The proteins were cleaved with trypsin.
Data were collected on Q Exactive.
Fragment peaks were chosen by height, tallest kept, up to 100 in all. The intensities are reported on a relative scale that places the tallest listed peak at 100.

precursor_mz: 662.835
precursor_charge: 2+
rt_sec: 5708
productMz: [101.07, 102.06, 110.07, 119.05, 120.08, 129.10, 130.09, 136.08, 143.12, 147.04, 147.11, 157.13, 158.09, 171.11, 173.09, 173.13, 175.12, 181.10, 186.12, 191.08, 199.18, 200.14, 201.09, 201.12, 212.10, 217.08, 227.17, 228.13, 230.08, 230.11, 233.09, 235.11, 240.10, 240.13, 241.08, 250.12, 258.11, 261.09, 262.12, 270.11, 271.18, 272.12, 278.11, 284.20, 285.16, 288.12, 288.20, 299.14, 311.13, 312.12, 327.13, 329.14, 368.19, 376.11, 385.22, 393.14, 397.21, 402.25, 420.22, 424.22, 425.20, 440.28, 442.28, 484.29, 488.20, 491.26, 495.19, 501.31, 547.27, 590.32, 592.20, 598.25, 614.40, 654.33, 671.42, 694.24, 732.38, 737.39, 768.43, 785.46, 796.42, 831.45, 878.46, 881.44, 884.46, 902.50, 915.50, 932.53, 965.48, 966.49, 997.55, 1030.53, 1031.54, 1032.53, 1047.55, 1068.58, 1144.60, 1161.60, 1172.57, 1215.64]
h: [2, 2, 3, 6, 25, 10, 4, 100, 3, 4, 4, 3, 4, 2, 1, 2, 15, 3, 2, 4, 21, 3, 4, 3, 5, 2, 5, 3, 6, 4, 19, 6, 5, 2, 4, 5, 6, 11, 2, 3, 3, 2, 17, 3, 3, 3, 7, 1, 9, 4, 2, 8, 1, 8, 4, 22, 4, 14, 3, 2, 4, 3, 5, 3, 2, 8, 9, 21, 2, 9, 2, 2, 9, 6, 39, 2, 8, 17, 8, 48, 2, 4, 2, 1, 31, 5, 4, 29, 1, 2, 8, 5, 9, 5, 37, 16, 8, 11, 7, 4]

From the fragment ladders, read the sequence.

The neutral mass is 1323.655 Da for the 2+ precursor at m/z 662.835.

y ions: C-terminus first, starting mass water plus a proton (19.018):
y1 175.12: +156.10 = R
y2 288.20: +113.08 = L/I
y3 402.25: +114.05 = N
y4 501.31: +99.06 = V
y5 614.40: +113.09 = L/I
y6 671.42: +57.02 = G
y7 785.46: +114.04 = N
y8 932.53: +147.07 = F
y9 1047.55: +115.02 = D
y10 1161.60: +114.05 = N
MH+ - last y ion: 163.06 = Y

With a proton (1.007) as the starting point, the b ladder from the N-terminus reads:
b2 278.11: +277.10 = a gap that could be N + Y
b3 393.14: +115.03 = D

matched_peptide = YNDFNGLVNLR; calculated_mass = 1323.657 Da. Telling L from I takes more than these masses.

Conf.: near certain, 99%
Fragment annotation:
120.08 → F immonium
136.08 → Y immonium
143.12 → internal GL-CO
158.09 → y1-NH3+
171.11 → internal GL
175.12 → y1+
200.14 → internal NL-CO
228.13 → internal NL
230.08 → internal ND
250.12 → a2+
261.09 → b2-NH3+
262.12 → internal FN
271.18 → y2-NH3+
278.11 → b2+
285.16 → internal NGL
288.20 → y2+
376.11 → b3-NH3+
385.22 → y3-NH3+
393.14 → b3+
402.25 → y3+
484.29 → y4-NH3+
501.31 → y4+
614.40 → y5+
671.42 → y6+
694.24 → b6-NH3+
768.43 → y7-NH3+
785.46 → y7+
915.50 → y8-NH3+
932.53 → y8+
1030.53 → y9-NH3+
1047.55 → y9+
1161.60 → y10+
Probably mixed in: QEAIFFVAGTSR (2+, m/z 663.35): b2+ 258.11, b3+ 329.14, y4+ 420.22, y5+ 491.26, y6+ 590.32, y7+ 737.39, y8+ 884.46, y9+ 997.55, y10+ 1068.58